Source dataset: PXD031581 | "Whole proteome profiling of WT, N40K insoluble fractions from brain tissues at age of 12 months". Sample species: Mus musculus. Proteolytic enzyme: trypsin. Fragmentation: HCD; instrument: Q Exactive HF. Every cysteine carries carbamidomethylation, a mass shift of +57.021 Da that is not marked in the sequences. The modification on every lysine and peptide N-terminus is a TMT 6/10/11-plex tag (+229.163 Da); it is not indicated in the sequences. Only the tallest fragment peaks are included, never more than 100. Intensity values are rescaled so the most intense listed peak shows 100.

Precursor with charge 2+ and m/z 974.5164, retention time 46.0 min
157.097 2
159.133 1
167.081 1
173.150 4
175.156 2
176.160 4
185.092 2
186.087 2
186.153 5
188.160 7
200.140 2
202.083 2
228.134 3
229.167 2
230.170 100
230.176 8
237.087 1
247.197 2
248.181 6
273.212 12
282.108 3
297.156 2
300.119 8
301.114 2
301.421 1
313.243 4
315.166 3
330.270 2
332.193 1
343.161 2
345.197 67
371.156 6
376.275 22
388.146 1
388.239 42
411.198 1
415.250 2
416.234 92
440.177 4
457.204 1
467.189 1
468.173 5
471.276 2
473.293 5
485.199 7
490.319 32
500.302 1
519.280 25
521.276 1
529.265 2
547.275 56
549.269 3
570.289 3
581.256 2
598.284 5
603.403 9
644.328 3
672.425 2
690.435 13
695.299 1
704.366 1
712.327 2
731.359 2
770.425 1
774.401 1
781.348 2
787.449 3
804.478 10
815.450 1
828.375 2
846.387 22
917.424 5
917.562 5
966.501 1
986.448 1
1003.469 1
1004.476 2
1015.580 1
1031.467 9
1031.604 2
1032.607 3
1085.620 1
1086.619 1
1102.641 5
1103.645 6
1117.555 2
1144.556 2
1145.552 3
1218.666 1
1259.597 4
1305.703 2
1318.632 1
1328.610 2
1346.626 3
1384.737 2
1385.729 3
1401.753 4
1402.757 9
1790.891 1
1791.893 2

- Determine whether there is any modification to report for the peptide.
  Nope.

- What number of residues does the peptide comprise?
  14 residues.

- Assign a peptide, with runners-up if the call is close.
  1) DAMPSDANLNSINK [firm]

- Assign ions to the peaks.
  - 157.097: internal-PS-CO
- 167.081: internal-PS-H2O
- 185.092: internal-PS
- 186.087: internal-AN
- 200.140: internal-NL-CO
- 202.083: internal-NS
- 228.134: internal-NL
- 230.170: intact tag
- 282.108: internal-PSD-H2O
- 297.156: internal-LNS-H2O
- 300.119: internal-PSD
- 301.114: internal-DAN
- 315.166: internal-LNS
- 345.197: b1
- 371.156: internal-PSDA
- 376.275: y1
- 388.146: internal-SDAN
- 388.239: a2
- 416.234: b2
- 473.293: y2-NH3
- 485.199: internal-PSDAN
- 490.319: y2
- 519.280: a3
- 529.265: b3-H2O
- 547.275: b3
- 598.284: internal-PSDANL
- 603.403: y3
- 644.328: b4
- 672.425: y4-H2O
- 690.435: y4
- 731.359: b5
- 787.449: y5-NH3
- 804.478: y5
- 828.375: b6-H2O
- 846.387: b6
- 917.424: b7
- 917.562: y6
- 1003.469: a8
- 1031.467: b8
- 1031.604: y7
- 1032.607: y7 iso1
- 1085.620: y8-NH3
- 1086.619: y8-NH3 iso1
- 1102.641: y8
- 1103.645: y8 iso1
- 1144.556: b9
- 1328.610: b11-NH3
- 1384.737: y11-NH3
- 1385.729: y11-NH3 iso1
- 1401.753: y11

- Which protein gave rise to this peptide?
  Protein phosphatase 3 catalytic subunit alpha (Ppp3ca, P63328), residues 488 to 501.